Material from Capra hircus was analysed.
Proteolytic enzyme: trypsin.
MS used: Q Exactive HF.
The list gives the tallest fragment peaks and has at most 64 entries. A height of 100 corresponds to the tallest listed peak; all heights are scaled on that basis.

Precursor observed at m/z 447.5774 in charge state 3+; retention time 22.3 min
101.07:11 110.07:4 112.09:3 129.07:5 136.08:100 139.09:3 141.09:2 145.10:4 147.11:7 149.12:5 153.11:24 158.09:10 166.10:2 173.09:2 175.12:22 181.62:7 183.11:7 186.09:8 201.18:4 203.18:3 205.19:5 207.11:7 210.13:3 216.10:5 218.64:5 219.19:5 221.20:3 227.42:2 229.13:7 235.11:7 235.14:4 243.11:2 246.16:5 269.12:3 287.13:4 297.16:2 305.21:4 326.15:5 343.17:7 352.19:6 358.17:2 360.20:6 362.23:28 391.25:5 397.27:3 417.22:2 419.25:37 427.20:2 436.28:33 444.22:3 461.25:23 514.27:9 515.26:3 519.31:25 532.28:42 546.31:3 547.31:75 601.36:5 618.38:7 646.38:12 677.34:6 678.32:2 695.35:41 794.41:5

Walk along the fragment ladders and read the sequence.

Neutral precursor mass: 1339.710 Da, from m/z 447.5774 at charge 3+.

y ladder (C-terminus first), start = water + proton (19.018):
y1 175.12: +156.10 = R
y2 246.16: +71.04 = A
y3 360.20: +114.04 = N
y4 461.25: +101.05 = T
y5 532.28: +71.03 = A
y6 695.35: +163.07 = Y
y7 794.41: +99.06 = V
Going from the last y ion to the whole peptide (MH+): 546.31 = a gap that may be N + Q, after taking off the terminal +304.21 (this step gives no order)

Reading from the N-terminal end, the b series starts at a proton (1.007):
b1 362.23: +361.22 = G with the terminal +304.21
b2 419.25: +57.02 = G
b3 547.31: +128.06 = Q
b4 646.38: +99.07 = V

[iTRAQ8plex]-GGQVYATNAR matches; calculated mass 1339.715 Da.

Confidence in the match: very strong
Fragment matches: 101.07 -> Q immonium | 112.09 -> R-NH3 immonium | 136.08 -> Y immonium | 158.09 -> y1-NH3 | 173.09 -> internal AT | 175.12 -> y1 | 186.09 -> internal GQ | 207.11 -> internal YA-CO | 216.10 -> internal TN | 229.13 -> y2-NH3 | 235.11 -> internal YA | 246.16 -> y2 | 269.12 -> internal ATN-H2O | 287.13 -> internal ATN | 343.17 -> y3-NH3 | 358.17 -> internal ATNA | 360.20 -> y3 | 362.23 -> b1 | 391.25 -> a2 | 419.25 -> b2 | 444.22 -> y4-NH3 | 461.25 -> y4 | 514.27 -> y5-H2O | 515.26 -> y5-NH3 | 519.31 -> a3 | 532.28 -> y5 | 547.31 -> b3 | 646.38 -> b4 | 677.34 -> y6-H2O | 678.32 -> y6-NH3 | 695.35 -> y6 | 794.41 -> y7